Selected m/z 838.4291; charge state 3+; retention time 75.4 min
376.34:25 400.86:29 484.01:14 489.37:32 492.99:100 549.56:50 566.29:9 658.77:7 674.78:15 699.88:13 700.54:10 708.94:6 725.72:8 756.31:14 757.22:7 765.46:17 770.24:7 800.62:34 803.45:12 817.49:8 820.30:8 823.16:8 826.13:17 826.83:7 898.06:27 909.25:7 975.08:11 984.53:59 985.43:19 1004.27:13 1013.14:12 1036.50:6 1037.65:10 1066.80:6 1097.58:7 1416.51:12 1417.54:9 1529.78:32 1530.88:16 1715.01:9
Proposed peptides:
* LYTTSPNMEESYLPSPDVLK[TMT6plex], 90%
Molecular formula: C110[13C]4H178N23[15N]O37S
Share of listed intensity explained: 77%
Cleavages seen: 9 of 19
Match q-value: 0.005
Organism: Mus musculus
Fragment ions:
376.34 → y1
400.86 → y5++
489.37 → y2
492.99 → y7++
549.56 → y8++
566.29 → b5
674.78 → y10++
699.88 → b12-H2O++
708.94 → b12++
756.31 → b13-H2O++
765.46 → b13++
800.62 → y5
803.45 → y12++
984.53 → y7
985.43 → y7 iso1
1004.27 → b18-H2O++
1013.14 → b18++
1037.65 → b9
1097.58 → y8
1416.51 → b12
1417.54 → b12 iso1
1529.78 → b13
1530.88 → b13 iso1

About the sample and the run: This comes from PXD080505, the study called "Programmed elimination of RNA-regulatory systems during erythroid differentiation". Species in the dataset: Homo sapiens and Mus musculus. Experimental condition: material: sorted blood reticulocytes; method: TMT multiplexed, SPS-MS3 with FAIMS; fraction: BPRP fraction 12. Enzymatic digestion was performed using trypsin. MS2 fragmentation method: CID. MS2 resolution: low (0.5 m/z tolerance).